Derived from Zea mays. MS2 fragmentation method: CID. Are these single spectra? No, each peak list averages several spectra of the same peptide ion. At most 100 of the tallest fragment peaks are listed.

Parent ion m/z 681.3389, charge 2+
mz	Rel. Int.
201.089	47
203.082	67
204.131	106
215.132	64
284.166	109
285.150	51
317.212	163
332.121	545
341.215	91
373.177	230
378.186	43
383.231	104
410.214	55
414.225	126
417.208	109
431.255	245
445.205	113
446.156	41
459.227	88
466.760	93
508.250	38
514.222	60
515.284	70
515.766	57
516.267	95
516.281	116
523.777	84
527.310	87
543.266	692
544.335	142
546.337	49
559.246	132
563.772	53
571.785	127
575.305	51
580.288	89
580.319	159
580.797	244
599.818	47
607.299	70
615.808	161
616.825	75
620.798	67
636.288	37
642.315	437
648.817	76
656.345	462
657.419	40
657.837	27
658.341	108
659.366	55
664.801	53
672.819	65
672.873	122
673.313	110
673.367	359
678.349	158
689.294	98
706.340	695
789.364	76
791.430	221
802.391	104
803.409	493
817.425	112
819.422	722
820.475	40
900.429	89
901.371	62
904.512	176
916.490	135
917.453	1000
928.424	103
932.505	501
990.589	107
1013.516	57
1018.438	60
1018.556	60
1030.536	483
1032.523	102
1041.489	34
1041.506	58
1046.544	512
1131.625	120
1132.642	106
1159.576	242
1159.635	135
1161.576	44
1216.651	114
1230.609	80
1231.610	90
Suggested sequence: MAEINFLC[Carbamidomethyl]VHK (confident, 99%)
Chemical formula: C60H96N16O16S2 | Theoretical neutral mass: 1360.6632 Da | Backbone bonds with an ion: 9 of 10 | Order not shown by the fragments: H10-K11
Annotation: 917.453 = y7; 543.266 = y4; 332.121 = b3; 803.409 = y6; 1030.536 = y8; 656.345 = y5; 1159.576 = y9; 615.808 = y10(2+); 559.246 = b5; 571.785 = y9-NH3(2+); 445.205 = b4; 417.208 = a4; 284.166 = y2; 383.231 = y3; 689.294 = b6-NH3; 1231.610 = y10+i; 580.288 = y9(2+); 900.429 = y7-NH3; 459.227 = y7(2+); 1230.609 = y10; 607.299 = y10-NH3(2+); 203.082 = b2; 672.819 = p-NH3(2+); 515.766 = y8(2+); 1013.516 = y8-NH3